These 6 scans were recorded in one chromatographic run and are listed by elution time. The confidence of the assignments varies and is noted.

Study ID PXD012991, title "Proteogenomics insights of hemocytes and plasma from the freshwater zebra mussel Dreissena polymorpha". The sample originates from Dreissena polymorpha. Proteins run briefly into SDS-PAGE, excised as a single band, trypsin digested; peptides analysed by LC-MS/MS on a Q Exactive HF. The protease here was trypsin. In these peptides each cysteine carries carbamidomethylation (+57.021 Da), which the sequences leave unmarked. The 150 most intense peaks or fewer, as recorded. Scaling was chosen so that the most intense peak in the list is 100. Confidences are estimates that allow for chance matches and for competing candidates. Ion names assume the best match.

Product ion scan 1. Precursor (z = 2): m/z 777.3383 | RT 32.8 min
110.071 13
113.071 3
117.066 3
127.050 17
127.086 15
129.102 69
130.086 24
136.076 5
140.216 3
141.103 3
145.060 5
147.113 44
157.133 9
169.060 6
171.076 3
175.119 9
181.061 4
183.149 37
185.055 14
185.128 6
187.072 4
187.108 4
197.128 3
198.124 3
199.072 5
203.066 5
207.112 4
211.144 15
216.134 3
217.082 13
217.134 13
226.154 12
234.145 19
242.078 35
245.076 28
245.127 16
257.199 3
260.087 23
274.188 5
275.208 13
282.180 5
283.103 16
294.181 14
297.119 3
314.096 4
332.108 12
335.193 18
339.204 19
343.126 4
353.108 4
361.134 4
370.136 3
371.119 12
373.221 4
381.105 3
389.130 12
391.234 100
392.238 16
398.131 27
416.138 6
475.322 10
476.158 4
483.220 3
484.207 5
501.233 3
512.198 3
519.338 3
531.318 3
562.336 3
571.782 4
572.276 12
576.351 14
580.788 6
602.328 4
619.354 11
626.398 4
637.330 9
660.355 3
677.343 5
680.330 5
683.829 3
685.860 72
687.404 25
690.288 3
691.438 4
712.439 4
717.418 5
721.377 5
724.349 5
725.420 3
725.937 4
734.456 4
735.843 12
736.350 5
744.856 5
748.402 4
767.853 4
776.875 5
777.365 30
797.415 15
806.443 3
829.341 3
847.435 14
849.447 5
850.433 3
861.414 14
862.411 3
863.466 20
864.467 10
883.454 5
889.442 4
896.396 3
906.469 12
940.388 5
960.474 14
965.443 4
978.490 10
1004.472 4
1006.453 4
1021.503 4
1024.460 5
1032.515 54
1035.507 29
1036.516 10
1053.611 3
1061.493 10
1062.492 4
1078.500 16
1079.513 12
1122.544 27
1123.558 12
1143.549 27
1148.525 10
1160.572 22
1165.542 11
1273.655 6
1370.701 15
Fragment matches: a2 (117.066); b2-H2O (127.050); y1-H2O (129.102); y1-NH3 (130.086); b2 (145.060); y1 (147.113); b3-H2O (242.078); b3 (260.087); y2 (294.181); int(SDE-H2O) (314.096); int(SDE) (332.108); a4 (361.134); b4-H2O (371.119); y3-H2O (373.221); b4 (389.130); y3 (391.234); y3 isotope (392.238); b5 (476.158); y4 (562.336); y5-NH3 (602.328); y5 (619.354); y6 (748.402); y7 (849.447); y8-NH3 (889.442); y8 (906.469); y9-NH3 (1004.472); y9 (1021.503); y10-NH3 (1061.493); y10-NH3 isotope (1062.492); y11-NH3 (1148.525); y11 (1165.542)
Putative peptide: GSDESGDGTEGK(carb)PFK
Confidence: 90%
Modifications: carbamylation on K12; Mass error: -1.3 ppm

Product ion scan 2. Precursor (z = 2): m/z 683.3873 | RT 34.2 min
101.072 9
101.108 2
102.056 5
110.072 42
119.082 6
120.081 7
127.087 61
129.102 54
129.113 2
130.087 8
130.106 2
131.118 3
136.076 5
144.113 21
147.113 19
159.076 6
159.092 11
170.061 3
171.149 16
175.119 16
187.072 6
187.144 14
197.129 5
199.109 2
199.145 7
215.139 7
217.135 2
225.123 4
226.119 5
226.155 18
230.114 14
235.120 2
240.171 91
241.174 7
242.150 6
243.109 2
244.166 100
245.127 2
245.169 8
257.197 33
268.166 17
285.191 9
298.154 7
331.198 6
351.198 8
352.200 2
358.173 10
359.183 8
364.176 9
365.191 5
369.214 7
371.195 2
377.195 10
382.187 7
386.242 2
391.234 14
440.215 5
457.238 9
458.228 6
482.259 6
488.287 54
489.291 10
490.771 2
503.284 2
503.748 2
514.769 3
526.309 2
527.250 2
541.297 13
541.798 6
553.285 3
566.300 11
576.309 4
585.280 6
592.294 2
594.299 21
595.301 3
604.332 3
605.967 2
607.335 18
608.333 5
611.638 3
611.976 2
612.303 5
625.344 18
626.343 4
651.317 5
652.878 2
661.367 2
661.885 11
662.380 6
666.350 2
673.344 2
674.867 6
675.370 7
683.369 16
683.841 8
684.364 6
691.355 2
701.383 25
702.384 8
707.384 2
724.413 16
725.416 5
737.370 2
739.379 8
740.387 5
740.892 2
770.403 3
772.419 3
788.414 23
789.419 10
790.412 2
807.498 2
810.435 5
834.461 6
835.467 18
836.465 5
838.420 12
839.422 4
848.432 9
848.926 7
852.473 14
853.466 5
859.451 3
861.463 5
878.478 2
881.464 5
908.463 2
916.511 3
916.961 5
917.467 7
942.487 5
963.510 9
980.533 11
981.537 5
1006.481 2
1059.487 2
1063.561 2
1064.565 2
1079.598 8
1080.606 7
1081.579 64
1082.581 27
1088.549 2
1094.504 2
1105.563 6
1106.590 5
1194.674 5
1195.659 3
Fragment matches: immonium Q (101.072); immonium K (101.108); immonium H (110.072); immonium F (120.081); y1-H2O (129.102); y1-NH3 (130.087); y1-H2O isotope (130.106); a1 (144.113); y1 (147.113); int(IT-CO) (187.144); int(IT-H2O) (197.129); int(IT) (215.139); int(PF-CO) (217.135); y2-H2O (226.155); int(TQ) (230.114); int(HP) (235.120); y2 (244.166); int(PF) (245.127); y2 isotope (245.169); a2 (257.197); b2-NH3 (268.166); b2 (285.191); int(TQQ) (358.173); int(QVH) (365.191); b3-NH3 (369.214); int(HPF) (382.187); b3 (386.242); y3 (391.234); int(TQQV) (457.238); y8-NH3++ (482.259); y4 (488.287); y4 isotope (489.291); y8++ (490.771); y9++ (541.297); y9++ isotope (541.798); y5 (625.344); y5 isotope (626.343); precursor-NH3++ (674.867); precursor-NH3++ isotope (675.370); y6-NH3 (707.384); y6 (724.413); y6 isotope (725.416); y7 (852.473); b7-NH3 (861.463); b7 (878.478); y8-NH3 (963.510); y8 (980.533); y8 isotope (981.537); y9-H2O (1063.561); y9-H2O isotope (1064.565); y9 (1081.579); y9 isotope (1082.581); y10 (1194.674)
Putative peptide: K(carb)ITQQVHPFPK
Confidence: 90%
Modifications: carbamylation on K1; Mass error: +2.6 ppm

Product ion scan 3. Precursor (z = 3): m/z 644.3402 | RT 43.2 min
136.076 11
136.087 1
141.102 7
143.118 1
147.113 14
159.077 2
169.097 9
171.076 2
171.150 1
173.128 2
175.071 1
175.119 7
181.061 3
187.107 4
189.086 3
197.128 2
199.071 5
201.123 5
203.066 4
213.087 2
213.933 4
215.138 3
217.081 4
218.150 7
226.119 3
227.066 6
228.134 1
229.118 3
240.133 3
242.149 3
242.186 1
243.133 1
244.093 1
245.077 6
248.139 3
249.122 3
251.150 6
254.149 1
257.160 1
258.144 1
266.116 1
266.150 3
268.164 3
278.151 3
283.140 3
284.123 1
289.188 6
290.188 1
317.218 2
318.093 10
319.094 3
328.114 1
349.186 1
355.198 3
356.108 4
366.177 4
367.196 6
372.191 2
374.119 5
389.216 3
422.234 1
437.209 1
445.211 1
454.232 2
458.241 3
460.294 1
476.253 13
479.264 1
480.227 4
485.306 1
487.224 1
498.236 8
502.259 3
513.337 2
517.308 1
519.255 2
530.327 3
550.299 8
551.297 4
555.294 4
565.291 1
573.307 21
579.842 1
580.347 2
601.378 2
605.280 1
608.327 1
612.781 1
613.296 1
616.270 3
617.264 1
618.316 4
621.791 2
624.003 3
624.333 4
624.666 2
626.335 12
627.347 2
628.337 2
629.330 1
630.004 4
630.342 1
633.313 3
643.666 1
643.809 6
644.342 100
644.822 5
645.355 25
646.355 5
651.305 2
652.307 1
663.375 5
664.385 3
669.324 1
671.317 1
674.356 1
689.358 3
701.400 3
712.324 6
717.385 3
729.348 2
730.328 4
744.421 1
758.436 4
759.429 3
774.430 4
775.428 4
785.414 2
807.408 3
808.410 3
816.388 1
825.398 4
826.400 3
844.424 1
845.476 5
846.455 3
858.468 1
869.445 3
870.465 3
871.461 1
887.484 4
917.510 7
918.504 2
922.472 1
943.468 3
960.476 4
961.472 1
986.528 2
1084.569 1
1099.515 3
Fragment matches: y1 (147.113); b4++ (240.133); b2 (251.150); y3 (317.218); b3 (366.177); b4 (479.264); y5 (513.337); b5 (550.299); b5 isotope (551.297); b11-NH3++ (612.781); y12++ (633.313); b6 (663.375); b6 isotope (664.385); y8 (774.430); y8 isotope (775.428)
Putative peptide: LHDIAIQSEM(ox)SSSPVAVK via the M+3 peak
Confidence: 40%

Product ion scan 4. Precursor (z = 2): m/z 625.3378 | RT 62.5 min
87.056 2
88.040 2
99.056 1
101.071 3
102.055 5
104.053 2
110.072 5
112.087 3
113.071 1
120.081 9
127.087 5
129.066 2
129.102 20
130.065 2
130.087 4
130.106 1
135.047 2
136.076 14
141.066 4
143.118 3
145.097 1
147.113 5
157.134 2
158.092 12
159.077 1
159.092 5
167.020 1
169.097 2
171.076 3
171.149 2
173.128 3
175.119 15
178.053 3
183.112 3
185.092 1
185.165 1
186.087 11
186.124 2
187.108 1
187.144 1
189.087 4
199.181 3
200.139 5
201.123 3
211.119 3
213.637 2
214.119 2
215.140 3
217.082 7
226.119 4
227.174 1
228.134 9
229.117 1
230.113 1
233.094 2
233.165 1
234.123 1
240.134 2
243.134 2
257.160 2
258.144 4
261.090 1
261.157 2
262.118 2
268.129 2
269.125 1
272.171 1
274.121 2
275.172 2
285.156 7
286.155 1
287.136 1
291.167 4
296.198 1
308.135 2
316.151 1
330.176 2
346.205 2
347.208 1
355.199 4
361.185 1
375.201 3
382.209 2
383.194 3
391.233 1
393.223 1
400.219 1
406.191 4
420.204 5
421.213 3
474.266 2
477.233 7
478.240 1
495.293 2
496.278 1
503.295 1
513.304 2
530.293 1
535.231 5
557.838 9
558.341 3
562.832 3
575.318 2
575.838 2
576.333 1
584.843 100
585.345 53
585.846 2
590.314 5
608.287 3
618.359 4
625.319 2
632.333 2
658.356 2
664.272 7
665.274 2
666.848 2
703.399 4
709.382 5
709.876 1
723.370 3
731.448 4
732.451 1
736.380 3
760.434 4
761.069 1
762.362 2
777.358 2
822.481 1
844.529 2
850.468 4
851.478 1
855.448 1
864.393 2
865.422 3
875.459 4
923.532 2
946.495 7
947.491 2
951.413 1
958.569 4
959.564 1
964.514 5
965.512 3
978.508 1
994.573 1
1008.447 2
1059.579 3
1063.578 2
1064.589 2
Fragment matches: a1 (87.056); immonium D (88.040); immonium F (120.081); y1-H2O (129.102); y1-NH3 (130.087); y1-H2O isotope (130.106); y1 (147.113); a2 (158.092); b2 (186.087); a3 (257.160); b3-NH3 (268.129); b3 (285.156); y3 (291.167); y4 (406.191); y5 (477.233); y5 isotope (478.240); y6 (590.314); y7 (703.399); y8 (850.468); y8 isotope (851.478); y9-H2O (946.495); y9-H2O isotope (947.491); y9 (964.514); y9 isotope (965.512); y10 (1063.578); y10 isotope (1064.589)
Putative peptide: NAVNFLIADGSK via the M+1 peak
Confidence: 99%
Modifications: none

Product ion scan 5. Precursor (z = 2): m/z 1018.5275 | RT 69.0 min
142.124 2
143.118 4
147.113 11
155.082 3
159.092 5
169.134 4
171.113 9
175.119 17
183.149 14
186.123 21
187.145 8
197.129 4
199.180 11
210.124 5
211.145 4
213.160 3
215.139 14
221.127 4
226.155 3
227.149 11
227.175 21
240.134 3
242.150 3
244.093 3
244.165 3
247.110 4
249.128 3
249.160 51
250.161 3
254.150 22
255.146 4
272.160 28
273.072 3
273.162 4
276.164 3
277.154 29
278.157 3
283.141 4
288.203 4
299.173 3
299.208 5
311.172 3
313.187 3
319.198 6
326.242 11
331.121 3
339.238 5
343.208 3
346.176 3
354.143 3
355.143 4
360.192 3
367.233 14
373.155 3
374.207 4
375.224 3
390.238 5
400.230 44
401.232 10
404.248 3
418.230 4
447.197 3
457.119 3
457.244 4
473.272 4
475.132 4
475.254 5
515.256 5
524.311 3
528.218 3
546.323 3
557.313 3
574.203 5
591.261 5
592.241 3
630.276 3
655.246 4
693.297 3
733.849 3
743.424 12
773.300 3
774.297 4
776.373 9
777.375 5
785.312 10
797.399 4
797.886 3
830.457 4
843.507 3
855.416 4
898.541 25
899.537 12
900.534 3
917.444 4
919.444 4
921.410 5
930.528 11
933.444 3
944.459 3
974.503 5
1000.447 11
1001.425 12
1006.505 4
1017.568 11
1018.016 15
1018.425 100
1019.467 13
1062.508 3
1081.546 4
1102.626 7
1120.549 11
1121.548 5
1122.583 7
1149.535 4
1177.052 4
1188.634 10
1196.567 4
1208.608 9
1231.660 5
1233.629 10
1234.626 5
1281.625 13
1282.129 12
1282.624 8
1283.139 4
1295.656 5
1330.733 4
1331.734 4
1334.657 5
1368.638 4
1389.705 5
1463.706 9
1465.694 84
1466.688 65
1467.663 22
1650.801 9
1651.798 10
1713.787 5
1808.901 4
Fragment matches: y1 (147.113); a2 (199.180); b2 (227.175); y3 (319.198); b3 (326.242); y15++ (855.416); y9 (1006.505); y10 (1120.549); y10 isotope (1121.548); y11 (1233.629); y11 isotope (1234.626); y16 (1808.901)
Putative peptide: ILVVM(ox)ETLNEESQTLATK via the M+1 peak
Confidence: 85%
Modifications: oxidation on M5

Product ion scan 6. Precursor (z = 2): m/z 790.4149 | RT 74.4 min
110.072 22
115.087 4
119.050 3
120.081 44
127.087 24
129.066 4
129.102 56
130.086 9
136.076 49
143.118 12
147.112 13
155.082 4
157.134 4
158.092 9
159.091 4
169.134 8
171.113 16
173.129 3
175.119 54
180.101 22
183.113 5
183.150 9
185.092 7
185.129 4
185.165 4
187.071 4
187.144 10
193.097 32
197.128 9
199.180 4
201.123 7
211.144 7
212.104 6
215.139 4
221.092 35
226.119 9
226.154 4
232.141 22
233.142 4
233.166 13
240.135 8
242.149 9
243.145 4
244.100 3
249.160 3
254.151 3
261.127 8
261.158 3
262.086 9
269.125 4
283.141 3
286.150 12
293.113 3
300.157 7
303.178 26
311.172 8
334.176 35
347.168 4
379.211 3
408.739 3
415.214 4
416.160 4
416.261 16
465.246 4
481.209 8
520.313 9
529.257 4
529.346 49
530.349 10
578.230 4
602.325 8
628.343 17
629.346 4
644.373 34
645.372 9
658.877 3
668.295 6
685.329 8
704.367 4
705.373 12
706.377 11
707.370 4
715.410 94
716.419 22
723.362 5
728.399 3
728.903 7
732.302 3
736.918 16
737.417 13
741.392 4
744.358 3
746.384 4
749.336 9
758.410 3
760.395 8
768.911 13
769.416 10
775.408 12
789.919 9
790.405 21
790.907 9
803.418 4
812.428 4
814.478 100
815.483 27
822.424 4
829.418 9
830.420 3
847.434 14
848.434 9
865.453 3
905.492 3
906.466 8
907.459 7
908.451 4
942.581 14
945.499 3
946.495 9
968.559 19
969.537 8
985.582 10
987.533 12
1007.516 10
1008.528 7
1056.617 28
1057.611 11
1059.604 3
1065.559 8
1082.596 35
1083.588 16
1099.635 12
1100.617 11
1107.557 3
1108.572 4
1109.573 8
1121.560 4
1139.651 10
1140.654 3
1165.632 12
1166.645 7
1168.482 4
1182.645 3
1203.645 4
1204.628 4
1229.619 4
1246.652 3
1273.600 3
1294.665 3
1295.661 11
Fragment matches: immonium Y (136.076); int(VA-CO) (143.118); y1-NH3 (158.092); int(VA) (171.113); y1 (175.119); int(AD) (187.071); a2 (193.097); b2 (221.092); int(IQ) (242.149); int(LM(ox)) (261.127); int(M(ox)N) (262.086); y2-NH3 (286.150); int(ADL) (300.157); y2 (303.178); b3 (334.176); y3 (416.261); b4 (481.209); y4 (529.346); y4 isotope (530.349); b5-NH3 (578.230); y5 (644.373); y5 isotope (645.372); y6 (715.410); y6 isotope (716.419); b6-NH3 (749.336); y7 (814.478); y7 isotope (815.483); y8-NH3 (968.559); y8 (985.582); y9-NH3 (1082.596); y10 (1246.652)
Putative peptide: GYLM(ox)NK(carb)VADLIQR
Confidence: 90%
Modifications: oxidation on M4 and carbamylation on K6; Mass error: -2.3 ppm